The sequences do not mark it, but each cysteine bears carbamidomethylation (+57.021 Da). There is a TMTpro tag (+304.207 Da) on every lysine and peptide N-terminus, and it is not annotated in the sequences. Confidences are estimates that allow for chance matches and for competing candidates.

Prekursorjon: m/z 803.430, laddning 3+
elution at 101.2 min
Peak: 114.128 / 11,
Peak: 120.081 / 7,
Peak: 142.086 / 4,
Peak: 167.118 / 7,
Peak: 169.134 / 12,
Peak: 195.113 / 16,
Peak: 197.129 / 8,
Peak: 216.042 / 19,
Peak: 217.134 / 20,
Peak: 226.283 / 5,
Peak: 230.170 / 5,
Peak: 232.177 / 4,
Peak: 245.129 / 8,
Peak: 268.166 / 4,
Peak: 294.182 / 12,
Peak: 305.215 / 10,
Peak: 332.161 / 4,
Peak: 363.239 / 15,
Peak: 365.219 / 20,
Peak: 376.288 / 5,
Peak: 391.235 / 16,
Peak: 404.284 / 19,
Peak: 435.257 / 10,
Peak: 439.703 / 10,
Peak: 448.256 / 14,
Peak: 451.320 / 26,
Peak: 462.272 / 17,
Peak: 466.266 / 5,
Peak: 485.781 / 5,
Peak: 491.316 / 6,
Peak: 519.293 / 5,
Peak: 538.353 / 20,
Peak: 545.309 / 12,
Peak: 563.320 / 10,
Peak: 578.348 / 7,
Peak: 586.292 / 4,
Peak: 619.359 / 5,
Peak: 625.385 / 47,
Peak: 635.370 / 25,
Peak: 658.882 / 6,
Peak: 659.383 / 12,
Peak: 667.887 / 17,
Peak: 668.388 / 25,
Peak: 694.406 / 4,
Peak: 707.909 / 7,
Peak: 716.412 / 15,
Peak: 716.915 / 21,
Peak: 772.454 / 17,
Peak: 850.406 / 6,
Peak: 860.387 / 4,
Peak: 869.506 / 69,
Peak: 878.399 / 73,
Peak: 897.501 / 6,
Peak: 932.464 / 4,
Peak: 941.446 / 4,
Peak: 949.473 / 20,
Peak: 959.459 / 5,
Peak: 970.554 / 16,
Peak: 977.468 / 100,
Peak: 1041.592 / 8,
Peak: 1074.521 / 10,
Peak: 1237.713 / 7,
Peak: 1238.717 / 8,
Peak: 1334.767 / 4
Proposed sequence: VSSGY[+79.9663]VPPPVATPFSSK [0.99]
PTMs: phosphorylation on Y5 | Calculated mass: 2407.2686 Da | Neutral mass: 2407.268 Da | Order not fixed by the main ion series: P9-V10
Peak assignments: 120.081 -> Imm-F | 167.118 -> int. PP-CO | 169.134 -> int. VP-CO | 195.113 -> int. PP | 197.129 -> int. VP | 216.042 -> Imm-Y(ph) | 217.134 -> int. PF-CO | 245.129 -> int. PF | 268.166 -> int. PVA | 294.182 -> int. VPP | 305.215 -> tag ion | 332.161 -> int. PFS | 365.219 -> int. PPVA | 376.288 -> a1 | 391.235 -> int. VPPP | 404.284 -> b1 | 435.257 -> y5^2 | 451.320 -> y1 | 462.272 -> int. PPPVA | 466.266 -> int. PPVAT | 485.781 -> y6^2 | 491.316 -> b2 | 538.353 -> y2 | 563.320 -> int. PPPVAT | 578.348 -> b3 | 619.359 -> y9^2 | 625.385 -> y3 | 635.370 -> b4 | 658.882 -> y10-H2O^2 | 667.887 -> y10^2 | 668.388 -> y10^2 13C | 716.412 -> y11^2 | 716.915 -> y11^2 13C | 772.454 -> y4 | 850.406 -> a5 | 860.387 -> b5-H2O | 869.506 -> y5 | 878.399 -> b5 | 949.473 -> a6 | 959.459 -> b6-H2O | 970.554 -> y6 | 977.468 -> b6 | 1041.592 -> y7 | 1074.521 -> b7 | 1237.713 -> y9 | 1238.717 -> y9 13C | 1334.767 -> y10

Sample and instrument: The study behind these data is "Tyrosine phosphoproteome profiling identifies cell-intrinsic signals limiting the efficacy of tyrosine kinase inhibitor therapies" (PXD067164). This sample is of Homo sapiens origin. The sample: material: cultured cancer cells; medium: RPMI-1640 with 10% FBS; extract: phosphotyrosine peptide immunoprecipitation then Fe-NTA enrichment. Proteolysis: trypsin. Acquisition details: instrument Orbitrap Exploris 480, fragmentation HCD.